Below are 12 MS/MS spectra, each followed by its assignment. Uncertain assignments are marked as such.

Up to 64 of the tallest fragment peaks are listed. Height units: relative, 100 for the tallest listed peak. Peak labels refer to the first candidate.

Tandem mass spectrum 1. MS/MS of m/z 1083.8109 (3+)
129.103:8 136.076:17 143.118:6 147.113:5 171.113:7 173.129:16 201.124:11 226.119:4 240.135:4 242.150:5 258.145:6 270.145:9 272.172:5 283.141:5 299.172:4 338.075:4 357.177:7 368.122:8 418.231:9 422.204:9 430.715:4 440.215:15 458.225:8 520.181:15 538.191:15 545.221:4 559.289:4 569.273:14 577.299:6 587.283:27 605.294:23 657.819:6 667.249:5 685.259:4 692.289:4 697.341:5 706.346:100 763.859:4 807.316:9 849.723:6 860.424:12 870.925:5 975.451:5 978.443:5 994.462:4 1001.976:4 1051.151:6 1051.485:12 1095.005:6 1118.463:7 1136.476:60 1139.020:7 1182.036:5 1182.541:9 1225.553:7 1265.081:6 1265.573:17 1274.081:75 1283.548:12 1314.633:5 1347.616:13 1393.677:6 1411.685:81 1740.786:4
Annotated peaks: 147.113 y1 +K, 418.231 y4 +AAE, 860.424 y8, 430.715 y8++, 975.451 y9 +D, 1314.633 y12 +PLE, 657.819 y12++, 1411.685 y13 +P, 706.346 y13++, 763.859 y14++ +D, 870.925 y16++ +LT, 1001.976 y18++ +FD, 1095.005 y20++ +GE, 1182.036 y22++ +SS, 1225.553 y23++ +S, 1274.081 y24++ +P, 1347.616 y25++ +F, 201.124 b2 +SL, 368.122 b3 +S[Phospho], 129.103 y1-H2O, 258.145 y2-H2O, 422.204 y8-NH3++, 1393.677 y13-H2O, 697.341 y13-H2O++, 1265.081 y24-H2O++, 1265.573 y24-NH3++, 270.145 b3-H3PO4, 357.177 b4-H3PO4, 458.225 b5-H3PO4, 538.191 b5-H2O, 605.294 b6-H3PO4, 685.259 b6-H2O, 173.129 a2, 1051.151 prec-H3PO4+++, 545.221 internal PSSSGE, 1051.485 prec-H3PO4+++ 13C, 1182.541 y22++ 13C
Interpretation: SLS[Phospho]STFPSSSGEFDLTDPPLEDGRNDAAEK
Certainty: highly likely, 85%
Other contenders: S[Phospho]LSSTFPSSSGEFDLTDPPLEDGRNDAAEK - less likely, 10%; SLSS[Phospho]TFPSSSGEFDLTDPPLEDGRNDAAEK - less likely, 5%
The peaks do not settle the modification site.
Modified residues: phosphorylation on S3 | Intensity explained: 67% | Observed mass: 3248.411 Da

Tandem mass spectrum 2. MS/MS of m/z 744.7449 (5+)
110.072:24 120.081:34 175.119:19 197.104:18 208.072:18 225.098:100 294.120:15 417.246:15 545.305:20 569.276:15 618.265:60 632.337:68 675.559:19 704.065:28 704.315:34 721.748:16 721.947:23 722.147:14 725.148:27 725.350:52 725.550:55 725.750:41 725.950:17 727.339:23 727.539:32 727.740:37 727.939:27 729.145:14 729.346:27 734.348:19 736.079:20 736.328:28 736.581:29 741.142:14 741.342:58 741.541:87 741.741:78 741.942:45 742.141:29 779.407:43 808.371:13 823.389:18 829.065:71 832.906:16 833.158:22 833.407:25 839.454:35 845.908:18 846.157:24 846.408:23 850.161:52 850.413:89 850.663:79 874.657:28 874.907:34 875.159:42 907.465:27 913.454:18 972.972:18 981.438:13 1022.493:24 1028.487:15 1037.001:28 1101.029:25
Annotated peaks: none
Interpretation: no reliable match
Observed mass: 3718.688 Da

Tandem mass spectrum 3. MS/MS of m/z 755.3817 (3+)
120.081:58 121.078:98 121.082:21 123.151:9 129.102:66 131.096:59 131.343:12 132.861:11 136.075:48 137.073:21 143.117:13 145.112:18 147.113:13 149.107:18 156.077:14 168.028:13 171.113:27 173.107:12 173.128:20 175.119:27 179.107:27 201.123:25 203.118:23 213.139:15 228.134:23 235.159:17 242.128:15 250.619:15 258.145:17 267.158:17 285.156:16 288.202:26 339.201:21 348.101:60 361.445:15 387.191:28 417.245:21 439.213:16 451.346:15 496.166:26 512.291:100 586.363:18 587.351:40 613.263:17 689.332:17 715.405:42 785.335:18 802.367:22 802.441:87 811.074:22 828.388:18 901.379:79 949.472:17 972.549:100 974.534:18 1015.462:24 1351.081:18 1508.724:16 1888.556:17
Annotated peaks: none
Interpretation: not identified
Observed mass: 2263.123 Da

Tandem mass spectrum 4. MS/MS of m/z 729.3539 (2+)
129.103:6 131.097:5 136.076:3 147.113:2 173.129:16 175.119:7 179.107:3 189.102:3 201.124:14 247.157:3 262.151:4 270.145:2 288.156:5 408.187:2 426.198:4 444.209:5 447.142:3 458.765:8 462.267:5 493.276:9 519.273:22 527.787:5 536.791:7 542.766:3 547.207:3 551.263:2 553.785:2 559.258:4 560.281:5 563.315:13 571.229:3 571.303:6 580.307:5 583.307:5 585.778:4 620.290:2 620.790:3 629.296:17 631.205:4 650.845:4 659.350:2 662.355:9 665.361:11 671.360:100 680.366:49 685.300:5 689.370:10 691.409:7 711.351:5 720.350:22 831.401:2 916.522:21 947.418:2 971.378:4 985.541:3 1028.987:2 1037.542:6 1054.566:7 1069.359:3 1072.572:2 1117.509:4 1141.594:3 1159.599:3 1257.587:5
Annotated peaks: 175.119 y1 +R, 262.151 y2 +S, 462.267 y4 +SL, 563.315 y5 +T, 691.409 y6 +K, 916.522 y8 +PQ, 458.765 y8++, 585.778 y10++ +SS[Phospho], 1257.587 y11 +S, 629.296 y11++, 201.124 b2 +SL, 288.156 b3 +S, 985.541 y9-H3PO4, 493.276 y9-H3PO4++, 1072.572 y10-H3PO4, 536.791 y10-H3PO4++, 1159.599 y11-H3PO4, 580.307 y11-H3PO4++, 620.290 y11-H2O++, 270.145 b3-H2O, 444.209 b5-H3PO4, 173.129 a2, 680.366 prec-H3PO4++, 720.350 prec-H2O++, 620.790 y11-H2O++ 13C
Interpretation: SLSSS[Phospho]PQKTSLSR
Certainty: almost certain, 98%
Modified residues: phosphorylation on S5 | Intensity explained: 46% | Observed mass: 1456.693 Da

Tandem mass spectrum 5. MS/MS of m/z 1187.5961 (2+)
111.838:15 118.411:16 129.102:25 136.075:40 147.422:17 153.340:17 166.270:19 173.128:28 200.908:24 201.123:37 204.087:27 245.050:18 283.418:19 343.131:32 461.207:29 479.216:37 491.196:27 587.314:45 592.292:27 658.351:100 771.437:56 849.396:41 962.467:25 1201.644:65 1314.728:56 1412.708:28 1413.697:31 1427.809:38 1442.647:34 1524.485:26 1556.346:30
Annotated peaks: none
Interpretation: not identified
Observed mass: 2373.178 Da

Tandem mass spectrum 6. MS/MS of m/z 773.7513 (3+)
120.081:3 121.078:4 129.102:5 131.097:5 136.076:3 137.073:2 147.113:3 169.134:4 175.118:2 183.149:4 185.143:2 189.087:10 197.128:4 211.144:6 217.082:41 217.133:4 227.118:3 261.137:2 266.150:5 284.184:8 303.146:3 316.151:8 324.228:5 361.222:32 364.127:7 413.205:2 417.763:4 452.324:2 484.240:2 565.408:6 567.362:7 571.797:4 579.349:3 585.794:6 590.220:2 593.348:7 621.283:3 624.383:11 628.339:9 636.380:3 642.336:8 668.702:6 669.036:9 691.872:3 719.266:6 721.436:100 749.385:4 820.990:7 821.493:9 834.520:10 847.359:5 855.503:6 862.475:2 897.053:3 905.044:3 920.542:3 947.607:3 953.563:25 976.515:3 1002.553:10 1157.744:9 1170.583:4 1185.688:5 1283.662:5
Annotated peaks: 175.118 y1 +R, 567.362 y5, 284.184 y5++, 624.383 y6 +G, 721.436 y7 +P, 361.222 y7++, 834.520 y8 +L, 417.763 y8++, 947.607 y9 +L, 1157.744 y11 +PL, 820.990 y15++, 1002.553 y18++ +PVS[Phospho], 668.702 y18+++, 217.082 b2 +SE, 316.151 b3 +V, 413.205 b4 +P, 855.503 y16-H3PO4++, 905.044 y17-H3PO4++, 953.563 y18-H3PO4++, 621.283 b11-H2O++, 189.087 a2, 169.134 internal VP-CO, 183.149 internal PL-CO, 197.128 internal VP, 211.144 internal PL, 324.228 internal PLL, 364.127 internal PVS[Phospho], 452.324 internal KPLL, 484.240 internal PEEK, 590.220 internal PVS[Phospho]PE, 719.266 internal PVS[Phospho]PEE, 669.036 y18+++ 13C, 821.493 y15++ 13C
Interpretation: SEVPVS[Phospho]PEEKPLLLPGPPVVR
Certainty: almost certain, 99%
Modified residues: phosphorylation on S6 | Intensity explained: 74% | Observed mass: 2318.232 Da

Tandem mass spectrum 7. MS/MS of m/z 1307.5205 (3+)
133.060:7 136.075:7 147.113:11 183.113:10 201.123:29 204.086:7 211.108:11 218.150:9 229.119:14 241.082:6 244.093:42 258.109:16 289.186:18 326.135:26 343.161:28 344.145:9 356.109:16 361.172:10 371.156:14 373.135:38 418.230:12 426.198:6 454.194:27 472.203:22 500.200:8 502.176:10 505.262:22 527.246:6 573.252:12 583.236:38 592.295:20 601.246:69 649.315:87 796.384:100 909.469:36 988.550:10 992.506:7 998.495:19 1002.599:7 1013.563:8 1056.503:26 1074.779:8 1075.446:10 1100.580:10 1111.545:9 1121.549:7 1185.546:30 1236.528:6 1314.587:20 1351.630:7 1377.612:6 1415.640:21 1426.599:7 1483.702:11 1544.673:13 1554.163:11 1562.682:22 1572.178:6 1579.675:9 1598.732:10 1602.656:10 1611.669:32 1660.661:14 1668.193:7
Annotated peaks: 147.113 y1 +K, 218.150 y2 +A, 289.186 y3 +A, 418.230 y4 +E, 505.262 y5 +S, 592.295 y6 +S, 649.315 y7 +G, 796.384 y8 +F, 909.469 y9 +I, 1056.503 y10 +M[Oxidation], 1185.546 y11 +E, 1314.587 y12 +E, 1415.640 y13 +T, 1544.673 y14 +E, 1660.661 y30++, 229.119 b2 +EV, 344.145 b3 +D, 472.203 b4 +Q, 601.246 b5 +E, 1483.702 b14, 1598.732 b15 +D, 992.506 y10-CH4SO, 1121.549 y11-CH4SO, 1351.630 y13-CH4SO, 1426.599 y26-H3PO4++, 1611.669 y30-H3PO4++, 211.108 b2-H2O, 326.135 b3-H2O, 454.194 b4-H2O, 583.236 b5-H2O, 201.123 a2, 573.252 a5, 244.093 internal DQ, 258.109 internal QE, 343.161 internal VDQ, 371.156 internal EPSG, 373.135 internal DQE, 527.246 internal PSGEGV
Interpretation: EVDQEPSGEGVTRVDGS[Phospho]ES[Phospho]EEETEEM[Oxidation]IFGSSEAAK
Certainty: more likely than not, 80%
Other contenders: EVDQEPSGEGVT[Phospho]RVDGSES[Phospho]EEETEEM[Oxidation]IFGSSEAAK - less likely, 5%
The peaks do not settle the modification site.
Observed mass: 3919.540 Da

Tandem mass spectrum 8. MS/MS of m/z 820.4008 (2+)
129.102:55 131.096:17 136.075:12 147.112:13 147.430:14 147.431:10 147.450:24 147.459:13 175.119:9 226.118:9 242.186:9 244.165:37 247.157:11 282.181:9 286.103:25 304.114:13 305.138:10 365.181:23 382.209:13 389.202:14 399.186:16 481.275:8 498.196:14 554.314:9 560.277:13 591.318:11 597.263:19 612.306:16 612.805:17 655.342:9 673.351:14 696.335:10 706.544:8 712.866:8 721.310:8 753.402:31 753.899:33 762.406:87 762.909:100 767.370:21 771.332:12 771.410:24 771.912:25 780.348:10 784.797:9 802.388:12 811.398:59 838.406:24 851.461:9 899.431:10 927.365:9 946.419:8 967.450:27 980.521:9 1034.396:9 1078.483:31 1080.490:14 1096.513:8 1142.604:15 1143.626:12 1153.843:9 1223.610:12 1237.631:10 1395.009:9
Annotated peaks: 147.112 y1 +K, 244.165 y2 +P, 498.196 y4 +SS[Phospho], 597.263 y5 +V, 696.335 y6 +V, 767.370 y7 +A, 838.406 y8 +A, 967.450 y9 +E, 1223.610 y11 +KQ, 612.306 y11++, 304.114 b3 +ESS, 673.351 b6 +LKQ, 802.388 b7 +E, 1142.604 b11, 129.102 y1-H2O, 1078.483 y10-NH3, 286.103 b3-H2O, 399.186 b4-H2O, 655.342 b6-H2O, 771.410 prec-H3PO4++, 811.398 prec-H2O++, 612.805 y11++ 13C, 771.912 prec-H3PO4++ 13C, 1143.626 b11 13C
Interpretation: ESSLKQEAAVVSS[Phospho]PK
Certainty: highly likely, 90%
Other contenders: ESSLKQEAAVVS[Phospho]SPK - less likely, 5%
The peaks do not settle the modification site.
Modified residues: phosphorylation on S13 | Intensity explained: 45% | Observed mass: 1638.787 Da

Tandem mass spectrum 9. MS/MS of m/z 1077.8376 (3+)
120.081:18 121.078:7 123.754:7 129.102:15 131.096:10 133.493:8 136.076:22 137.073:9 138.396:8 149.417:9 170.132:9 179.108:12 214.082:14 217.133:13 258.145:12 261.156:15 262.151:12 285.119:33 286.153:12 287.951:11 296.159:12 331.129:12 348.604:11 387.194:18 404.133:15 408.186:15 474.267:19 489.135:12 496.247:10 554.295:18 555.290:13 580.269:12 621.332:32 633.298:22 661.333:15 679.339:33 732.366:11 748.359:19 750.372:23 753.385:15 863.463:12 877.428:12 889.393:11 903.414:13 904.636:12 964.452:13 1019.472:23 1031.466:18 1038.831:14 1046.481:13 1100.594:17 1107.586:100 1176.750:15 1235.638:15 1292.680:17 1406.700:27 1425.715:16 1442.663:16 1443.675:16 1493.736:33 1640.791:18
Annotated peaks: none
Interpretation: no confident match
Observed mass: 3230.491 Da

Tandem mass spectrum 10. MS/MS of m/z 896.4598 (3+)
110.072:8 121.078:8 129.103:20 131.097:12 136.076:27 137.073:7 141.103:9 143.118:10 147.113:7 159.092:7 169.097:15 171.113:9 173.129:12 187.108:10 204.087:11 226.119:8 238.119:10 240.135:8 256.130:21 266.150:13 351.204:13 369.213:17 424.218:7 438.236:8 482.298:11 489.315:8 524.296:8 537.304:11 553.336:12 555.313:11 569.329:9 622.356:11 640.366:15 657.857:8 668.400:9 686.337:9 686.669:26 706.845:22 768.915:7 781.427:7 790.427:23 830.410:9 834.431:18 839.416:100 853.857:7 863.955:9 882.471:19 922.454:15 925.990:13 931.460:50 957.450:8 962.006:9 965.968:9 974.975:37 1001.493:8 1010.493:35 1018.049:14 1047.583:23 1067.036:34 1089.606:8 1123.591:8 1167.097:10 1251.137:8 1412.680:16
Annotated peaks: none
Interpretation: none found
Observed mass: 2686.358 Da

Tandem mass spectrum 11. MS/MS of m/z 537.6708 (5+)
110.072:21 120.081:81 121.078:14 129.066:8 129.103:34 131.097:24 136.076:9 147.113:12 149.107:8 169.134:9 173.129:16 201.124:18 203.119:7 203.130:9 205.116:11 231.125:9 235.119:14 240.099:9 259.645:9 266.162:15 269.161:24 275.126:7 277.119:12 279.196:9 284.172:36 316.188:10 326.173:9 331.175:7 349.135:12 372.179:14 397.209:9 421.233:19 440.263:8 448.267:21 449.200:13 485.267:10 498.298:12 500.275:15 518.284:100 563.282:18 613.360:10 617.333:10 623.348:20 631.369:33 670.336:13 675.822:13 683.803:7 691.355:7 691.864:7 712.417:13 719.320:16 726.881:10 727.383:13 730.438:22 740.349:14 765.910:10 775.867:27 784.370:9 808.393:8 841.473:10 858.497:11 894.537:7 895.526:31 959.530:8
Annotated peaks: 147.113 y1 +K, 284.172 y2 +H, 421.233 y3 +H, 518.284 y4 +P, 259.645 y4++, 631.369 y5 +L, 316.188 y5++, 730.438 y6 +V, 858.497 y7 +Q, 765.910 y13++, 201.124 b2 +LS, 675.822 b12++, 740.349 b13++ +E, 775.867 b14++ +A, 129.103 y1-H2O, 266.162 y2-H2O, 500.275 y4-H2O, 841.473 y7-NH3, 485.267 y8-H2O++, 691.355 b13-H3PO4++, 726.881 b14-H3PO4++, 173.129 a2, 235.119 internal PH, 275.126 internal HH, 277.119 internal FE, 326.173 internal PVE, 372.179 internal PHH, 397.209 internal PVEA, 110.072 imm(H), 120.081 imm(F), 136.076 imm(Y), 691.864 b13-H3PO4++ 13C, 727.383 b14-H3PO4++ 13C
Interpretation: LSSKLSGYHT[Phospho]PVEAFEQVLPHHK
Certainty: about even, 60%
Other contenders: LSSKLS[Phospho]GYHTPVEAFEQVLPHHK - less likely, 25%; LSS[Phospho]KLSGYHTPVEAFEQVLPHHK - less likely, 10%
The peaks do not settle the modification site.
Observed mass: 2683.318 Da

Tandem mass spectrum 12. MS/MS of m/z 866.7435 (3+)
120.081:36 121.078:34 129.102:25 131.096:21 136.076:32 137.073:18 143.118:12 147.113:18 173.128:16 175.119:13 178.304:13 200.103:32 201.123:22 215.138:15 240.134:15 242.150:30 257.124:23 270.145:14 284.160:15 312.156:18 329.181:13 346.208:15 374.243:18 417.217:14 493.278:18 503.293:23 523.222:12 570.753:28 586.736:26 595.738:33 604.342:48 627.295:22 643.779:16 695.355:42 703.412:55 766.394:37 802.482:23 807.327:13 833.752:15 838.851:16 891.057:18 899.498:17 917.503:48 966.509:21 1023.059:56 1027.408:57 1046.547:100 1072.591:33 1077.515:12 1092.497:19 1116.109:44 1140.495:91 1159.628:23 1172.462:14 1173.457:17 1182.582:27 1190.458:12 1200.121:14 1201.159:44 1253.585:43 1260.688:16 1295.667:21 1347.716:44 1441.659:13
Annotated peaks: 147.113 y1 +K, 346.208 y3 +QA, 493.278 y4 +F, 695.355 y6 +AM, 766.394 y7 +A, 966.509 y9 +VT, 1182.582 y11 +DT, 1295.667 y12 +L, 242.150 b2 +LQ, 129.102 y1-H2O, 201.123 y2-NH3, 329.181 y3-NH3, 1092.497 b10-H3PO4, 1172.462 b10-H2O, 1173.457 b10-NH3, 120.081 imm(F), 136.076 imm(Y)
Interpretation: LQS[Phospho]NSYTTNTLLDTVTAAMFQAK
Certainty: less likely, 30%
Other contenders: LQSNS[Phospho]YTTNTLLDTVTAAMFQAK - less likely, 30%; LQSNSYT[Phospho]TNTLLDTVTAAMFQAK - less likely, 15%; LQSNSYTT[Phospho]NTLLDTVTAAMFQAK - less likely, 10%
The peaks do not settle the modification site.
Observed mass: 2597.209 Da

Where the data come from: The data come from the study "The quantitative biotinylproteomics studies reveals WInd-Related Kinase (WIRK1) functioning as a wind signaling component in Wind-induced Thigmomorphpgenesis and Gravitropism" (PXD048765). Origin (species): Arabidopsis thaliana. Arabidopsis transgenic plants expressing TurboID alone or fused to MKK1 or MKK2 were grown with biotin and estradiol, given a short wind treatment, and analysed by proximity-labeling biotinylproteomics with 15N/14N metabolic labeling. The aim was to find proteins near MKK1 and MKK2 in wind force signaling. Instrument of acquisition: Orbitrap Fusion Lumos.